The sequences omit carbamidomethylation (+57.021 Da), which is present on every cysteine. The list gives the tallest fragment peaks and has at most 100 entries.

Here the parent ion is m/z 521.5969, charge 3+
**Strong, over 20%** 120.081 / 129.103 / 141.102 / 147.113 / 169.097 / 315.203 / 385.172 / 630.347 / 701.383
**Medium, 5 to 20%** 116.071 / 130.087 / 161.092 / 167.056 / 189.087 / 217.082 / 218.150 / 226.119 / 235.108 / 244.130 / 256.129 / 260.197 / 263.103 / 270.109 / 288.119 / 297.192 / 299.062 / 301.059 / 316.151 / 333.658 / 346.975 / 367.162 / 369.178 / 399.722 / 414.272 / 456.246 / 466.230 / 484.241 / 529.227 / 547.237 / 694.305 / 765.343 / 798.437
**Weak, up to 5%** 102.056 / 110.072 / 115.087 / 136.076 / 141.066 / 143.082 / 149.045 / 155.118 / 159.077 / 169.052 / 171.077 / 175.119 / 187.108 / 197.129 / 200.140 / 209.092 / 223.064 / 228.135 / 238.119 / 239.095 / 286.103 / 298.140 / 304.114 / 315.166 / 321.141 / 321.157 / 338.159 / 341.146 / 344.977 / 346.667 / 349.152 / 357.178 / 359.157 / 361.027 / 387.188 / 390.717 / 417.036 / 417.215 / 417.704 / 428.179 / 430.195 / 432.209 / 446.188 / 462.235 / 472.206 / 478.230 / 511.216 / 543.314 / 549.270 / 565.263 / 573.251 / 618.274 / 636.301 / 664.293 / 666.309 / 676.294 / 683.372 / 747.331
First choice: TSDKDFAPASEVPAK
Match probability: 99%
Alternatives: -
Cleavages seen: 13 of 14
Precursor neutral mass: 1561.769 Da
Assigned peaks: {"y1": 147.113, "y2": 218.150, "y3": 315.203, "y4": 414.272, "y5": 543.314, "y6": 630.347, "y7": 701.383, "y8": 798.437, "y8++": 399.722, "b2": 189.087, "b3": 304.114, "b4": 432.209, "b5": 547.237, "b6": 694.305, "b7": 765.343, "y1-H2O": 129.103, "y1-NH3": 130.087, "y2-H2O": 200.140, "y3-H2O": 297.192, "y7-H2O": 683.372, "y8-H2O++": 390.717, "b2-H2O": 171.077, "b3-H2O": 286.103, "b5-H2O": 529.227, "b6-H2O": 676.294, "b7-H2O": 747.331, "a2": 161.092, "a6": 666.309, "internal AS-H2O": 141.066, "internal AP-CO": 141.102, "internal AS": 159.077, "internal AP": 169.097, "internal VP": 197.129, "internal SE": 217.082, "internal DF-CO": 235.108, "internal PAS-H2O": 238.119, "internal DK": 244.130, "internal PAS": 256.129, "internal DF": 263.103, "internal ASE-H2O": 270.109, "internal ASE": 288.119, "internal SEV-H2O": 298.140, "internal SEV": 316.151, "internal DKD": 359.157, "internal PASE": 385.172, "internal ASEV": 387.188, "internal SDKD": 446.188, "internal KDFA": 462.235, "internal PASEV": 484.241, "immonium E": 102.056, "immonium F": 120.081}

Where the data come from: Sample source (organism): Equus caballus. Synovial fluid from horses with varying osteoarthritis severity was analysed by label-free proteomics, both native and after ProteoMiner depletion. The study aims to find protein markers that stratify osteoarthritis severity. Experimental condition: material: synovial fluid; extract: native (no depletion). Enzyme: trypsin. Recorded on Q Exactive.